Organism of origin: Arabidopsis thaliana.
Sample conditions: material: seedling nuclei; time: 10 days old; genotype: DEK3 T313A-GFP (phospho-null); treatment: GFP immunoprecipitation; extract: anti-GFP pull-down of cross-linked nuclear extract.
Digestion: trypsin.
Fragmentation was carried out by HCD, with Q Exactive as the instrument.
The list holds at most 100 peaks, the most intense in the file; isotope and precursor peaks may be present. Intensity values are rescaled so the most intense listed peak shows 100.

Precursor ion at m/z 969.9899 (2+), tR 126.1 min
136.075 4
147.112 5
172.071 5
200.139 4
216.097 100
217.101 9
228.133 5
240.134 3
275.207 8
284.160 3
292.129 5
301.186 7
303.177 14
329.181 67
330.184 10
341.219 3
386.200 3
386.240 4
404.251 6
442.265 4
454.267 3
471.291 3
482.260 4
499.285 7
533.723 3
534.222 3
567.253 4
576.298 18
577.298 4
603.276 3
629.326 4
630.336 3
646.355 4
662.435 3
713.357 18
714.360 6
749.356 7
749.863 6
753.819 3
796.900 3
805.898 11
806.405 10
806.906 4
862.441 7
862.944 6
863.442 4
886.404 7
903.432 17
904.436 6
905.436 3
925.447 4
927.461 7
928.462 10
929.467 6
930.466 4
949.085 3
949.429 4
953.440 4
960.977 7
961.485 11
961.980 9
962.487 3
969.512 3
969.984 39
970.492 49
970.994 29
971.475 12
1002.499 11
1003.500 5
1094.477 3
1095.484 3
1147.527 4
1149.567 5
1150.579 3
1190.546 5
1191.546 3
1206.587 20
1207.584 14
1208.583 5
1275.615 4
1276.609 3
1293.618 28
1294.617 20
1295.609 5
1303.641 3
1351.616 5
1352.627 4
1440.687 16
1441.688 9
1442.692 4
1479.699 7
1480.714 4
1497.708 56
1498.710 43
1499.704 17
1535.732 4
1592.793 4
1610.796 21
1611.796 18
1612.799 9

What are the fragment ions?
147.112 -> y1, 275.207 -> y2, 404.251 -> y3, 576.298 -> y5, 713.357 -> y6, 903.432 -> y7, 1002.499 -> y8, 1149.567 -> y9, 1206.587 -> y10, 1293.618 -> y11, 1440.687 -> y12, 1497.708 -> y13, 749.356 -> y13^2+, 1610.796 -> y14, 805.898 -> y14^2+, 862.441 -> y15^2+, 216.097 -> b2, 329.181 -> b3, 442.265 -> b4, 499.285 -> b5, 646.355 -> b6, 1535.732 -> b14, 386.240 -> y3-H2O, 886.404 -> y7-NH3, 1275.615 -> y11-H2O, 1479.699 -> y13-H2O, 1592.793 -> y14-H2O, 796.900 -> y14-H2O^2+, 482.260 -> b5-NH3, 629.326 -> b6-NH3, 301.186 -> a3, 471.291 -> a5, 960.977 -> parent-H2O^2+, 969.984 -> parent^2+, 200.139 -> internal-NI-CO, 228.133 -> internal-NI, 292.129 -> internal-GFS, 341.219 -> internal-NIL, 217.101 -> b2 M+1, 330.184 -> b3 M+1, 577.298 -> y5 M+1, 714.360 -> y6 M+1, 749.863 -> y13^2+ M+1, 806.405 -> y14^2+ M+1, 806.906 -> y14^2+ M+2, 862.944 -> y15^2+ M+1, 863.442 -> y15^2+ M+2, 904.436 -> y7 M+1, 905.436 -> y7 M+2, 961.485 -> parent-H2O^2+ M+1, 961.980 -> parent-H2O^2+ M+2, 962.487 -> parent-H2O^2+ M+3, 970.492 -> parent^2+ M+1, 970.994 -> parent^2+ M+2, 1003.500 -> y8 M+1, 1150.579 -> y9 M+1, 1207.584 -> y10 M+1, 1208.583 -> y10 M+2, 1276.609 -> y11-H2O M+1, 1294.617 -> y11 M+1, 1295.609 -> y11 M+2, 1441.688 -> y12 M+1, 1442.692 -> y12 M+2, 1480.714 -> y13-H2O M+1, 1498.710 -> y13 M+1, 1499.704 -> y13 M+2, 1611.796 -> y14 M+1, 1612.799 -> y14 M+2

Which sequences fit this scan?
TNILGFSGFVW[+3.9949]HGDEKK
ID confidence: 90%
Other candidates: none close

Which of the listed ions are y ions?
y1, y2, y3, y5, y6, y7, y8, y9, y10, y11, y12, y13, y14 and y15.